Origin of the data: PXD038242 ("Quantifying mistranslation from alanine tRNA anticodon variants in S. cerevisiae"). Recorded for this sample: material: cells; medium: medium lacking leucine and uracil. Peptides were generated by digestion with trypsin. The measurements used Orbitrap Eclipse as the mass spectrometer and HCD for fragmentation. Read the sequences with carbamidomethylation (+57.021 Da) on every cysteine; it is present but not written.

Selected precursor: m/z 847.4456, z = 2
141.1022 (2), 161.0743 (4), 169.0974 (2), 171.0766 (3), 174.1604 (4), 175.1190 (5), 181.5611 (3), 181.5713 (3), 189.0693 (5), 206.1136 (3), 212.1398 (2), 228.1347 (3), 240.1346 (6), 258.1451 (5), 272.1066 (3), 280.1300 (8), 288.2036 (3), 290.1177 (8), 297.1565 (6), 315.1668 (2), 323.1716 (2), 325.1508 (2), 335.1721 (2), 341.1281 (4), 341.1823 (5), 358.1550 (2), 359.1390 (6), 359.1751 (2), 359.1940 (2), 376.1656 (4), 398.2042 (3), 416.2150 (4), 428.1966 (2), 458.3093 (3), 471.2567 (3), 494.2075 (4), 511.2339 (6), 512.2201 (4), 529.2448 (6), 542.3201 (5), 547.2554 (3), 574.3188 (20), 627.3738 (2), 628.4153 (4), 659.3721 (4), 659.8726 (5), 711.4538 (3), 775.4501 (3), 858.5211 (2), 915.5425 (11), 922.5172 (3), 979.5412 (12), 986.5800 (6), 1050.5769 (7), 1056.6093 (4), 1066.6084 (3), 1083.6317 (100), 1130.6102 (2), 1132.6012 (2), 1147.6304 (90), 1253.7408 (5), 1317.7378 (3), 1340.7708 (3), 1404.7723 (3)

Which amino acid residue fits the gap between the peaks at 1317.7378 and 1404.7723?
gap=87.0345; residue=serine (S); residue mass=87.0320

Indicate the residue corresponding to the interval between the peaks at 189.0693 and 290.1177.
A gap of 101.0484 fits threonine (T), residue mass 101.0477.

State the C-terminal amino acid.
Arginine (R)

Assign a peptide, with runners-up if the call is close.
GMTSK[Acetyl]PAGFM[Oxidation]K[Acetyl]K[Acetyl]LR (90%)

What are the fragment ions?
141.1022 internal-PA-CO
161.0743 a2+
169.0974 internal-PA
175.1190 y1+
189.0693 b2+
240.1346 internal-SK[Acetyl]-H2O
258.1451 internal-SK[Acetyl]
272.1066 b3-H2O+
288.2036 y2+
290.1177 b3+
341.1823 internal-TSK[Acetyl]-H2O
359.1390 b4-H2O+
359.1940 internal-TSK[Acetyl]
458.3093 y3+
529.2448 b5-H2O+
542.3201 y9-CH4SO++
547.2554 b5+
574.3188 y9++
627.3738 y10-CH4SO++
628.4153 y4+
659.3721 y10++
659.8726 y10++ M+1
711.4538 y5-CH4SO+
775.4501 y5+
858.5211 y6-CH4SO+
915.5425 y7-CH4SO+
922.5172 y6+
979.5412 y7+
986.5800 y8-CH4SO+
1050.5769 y8+
1083.6317 y9-CH4SO+
1130.6102 y9-NH3+
1147.6304 y9+
1253.7408 y10-CH4SO+
1317.7378 y10+
1340.7708 y11-CH4SO+
1404.7723 y11+

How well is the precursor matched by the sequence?
The error is +4.4 ppm relative to the theoretical m/z of 847.4418.

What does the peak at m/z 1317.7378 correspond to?
At m/z 1317.7378: y10+, corresponding to the last 10 residues (KPAGFMKKLR), charge 1+.

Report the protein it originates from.
Small ribosomal subunit protein uS19 (RPS15, Q01855), residues 48 to 61.

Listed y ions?
y1, y2, y3, y4, y5, y6, y7, y8, y9, y10 and y11.